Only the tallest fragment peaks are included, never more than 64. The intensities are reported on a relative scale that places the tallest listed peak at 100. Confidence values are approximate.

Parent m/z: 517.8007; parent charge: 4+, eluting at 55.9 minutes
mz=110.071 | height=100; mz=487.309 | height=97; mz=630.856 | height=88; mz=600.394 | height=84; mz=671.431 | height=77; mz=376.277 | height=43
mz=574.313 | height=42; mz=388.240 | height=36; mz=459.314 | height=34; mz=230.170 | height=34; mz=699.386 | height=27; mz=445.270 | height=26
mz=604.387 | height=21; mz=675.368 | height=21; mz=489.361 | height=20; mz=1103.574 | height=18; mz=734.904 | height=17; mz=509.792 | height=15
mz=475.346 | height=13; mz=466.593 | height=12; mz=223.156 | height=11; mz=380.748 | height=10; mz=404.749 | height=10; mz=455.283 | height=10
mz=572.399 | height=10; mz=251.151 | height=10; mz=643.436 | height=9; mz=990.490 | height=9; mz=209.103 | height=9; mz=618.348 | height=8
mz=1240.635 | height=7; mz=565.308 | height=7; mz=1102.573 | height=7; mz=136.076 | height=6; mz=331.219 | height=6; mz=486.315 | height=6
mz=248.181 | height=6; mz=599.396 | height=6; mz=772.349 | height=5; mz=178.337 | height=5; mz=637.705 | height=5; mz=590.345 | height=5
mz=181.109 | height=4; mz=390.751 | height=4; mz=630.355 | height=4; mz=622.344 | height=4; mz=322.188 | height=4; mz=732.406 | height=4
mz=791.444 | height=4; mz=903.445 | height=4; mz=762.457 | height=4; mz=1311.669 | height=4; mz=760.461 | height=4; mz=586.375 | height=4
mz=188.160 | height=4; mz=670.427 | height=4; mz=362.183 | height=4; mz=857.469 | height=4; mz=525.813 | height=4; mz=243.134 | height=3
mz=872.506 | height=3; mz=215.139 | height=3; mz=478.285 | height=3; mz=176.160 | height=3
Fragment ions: y1 +K(tmt) at 376.277 | y2 +L at 489.361 | y3 +D at 604.387 | y4²⁺ +R at 380.748 | y5²⁺ +E at 445.270 | y6²⁺ +E at 509.792 | y7²⁺ +E at 574.313 | y8²⁺ +L at 630.856 | y9²⁺ +H at 699.386 | y9³⁺ at 466.593 | y10²⁺ +A at 734.904 | y11²⁺ +L at 791.444 | b1 +(tmt)-T at 331.219 | b2 +G at 388.240 | b3 +V at 487.309 | b4 +L at 600.394 | b5 +A at 671.431 | b6²⁺ +H at 404.749 | b8²⁺ +LE at 525.813 | y3-H2O at 586.375 | y5-NH3 at 872.506 | y7-H2O²⁺ at 565.308 | y8-NH3²⁺ at 622.344 | a3 at 459.314 | a4 at 572.399 | a5 at 643.436 | int. AH-CO at 181.109 | int. AH at 209.103 | int. LE-CO at 215.139 | int. HL-CO at 223.156 | int. LE at 243.134 | int. HL at 251.151 | int. LAH at 322.188 | H immonium at 110.071 | tag ion at 230.170
Best match: (tmt)-TGVLAHLEEERDLK(tmt) [99%]
Elemental formula: C85[13C]8H156N22[15N]2O28; Calculated monoisotopic mass: 2067.1730 Da; Intensity explained: 83%; Cleavages seen: 13 of 13; Species: Homo sapiens; Order not shown by the fragments: none

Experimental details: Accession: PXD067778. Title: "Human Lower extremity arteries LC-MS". Derived from Homo sapiens. Sample details: material: lower extremity artery. The enzyme used for digestion was trypsin. The spectra come from TripleTOF 5600, and fragmentation was by HCD.